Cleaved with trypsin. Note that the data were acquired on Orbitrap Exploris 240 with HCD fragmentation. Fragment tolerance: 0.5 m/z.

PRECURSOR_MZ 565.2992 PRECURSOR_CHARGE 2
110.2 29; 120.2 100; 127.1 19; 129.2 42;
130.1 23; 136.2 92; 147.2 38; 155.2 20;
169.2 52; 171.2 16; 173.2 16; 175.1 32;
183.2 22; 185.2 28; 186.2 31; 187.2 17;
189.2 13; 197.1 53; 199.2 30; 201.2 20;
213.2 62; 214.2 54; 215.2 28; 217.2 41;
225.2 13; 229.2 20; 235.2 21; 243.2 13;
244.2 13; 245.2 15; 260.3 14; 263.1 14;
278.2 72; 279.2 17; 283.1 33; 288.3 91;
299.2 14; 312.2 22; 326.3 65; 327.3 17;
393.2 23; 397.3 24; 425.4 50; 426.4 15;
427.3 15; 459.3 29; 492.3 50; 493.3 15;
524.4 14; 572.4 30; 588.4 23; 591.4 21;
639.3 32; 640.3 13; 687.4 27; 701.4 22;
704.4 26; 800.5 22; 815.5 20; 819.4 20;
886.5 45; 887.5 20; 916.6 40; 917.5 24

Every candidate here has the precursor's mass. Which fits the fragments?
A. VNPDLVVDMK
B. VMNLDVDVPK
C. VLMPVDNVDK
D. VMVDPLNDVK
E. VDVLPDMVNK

It's A: VNPDLVVDMK. The matched b and y ions number 10 for A, 5 for B, 4 for C, 3 for D and 5 for E.

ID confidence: 99%
Matched peaks: y1-H2O = 129.2 | y1 = 147.2 | a2 = 186.2 | b2-NH3 = 197.1 | y2-H2O = 260.3 | y2 = 278.2 | a3 = 283.1 | y3 = 393.2 | y4 = 492.3 | y4+i = 493.3 | y5 = 591.4 | y6 = 704.4 | y7 = 819.4 | y8 = 916.6 | y8+i = 917.5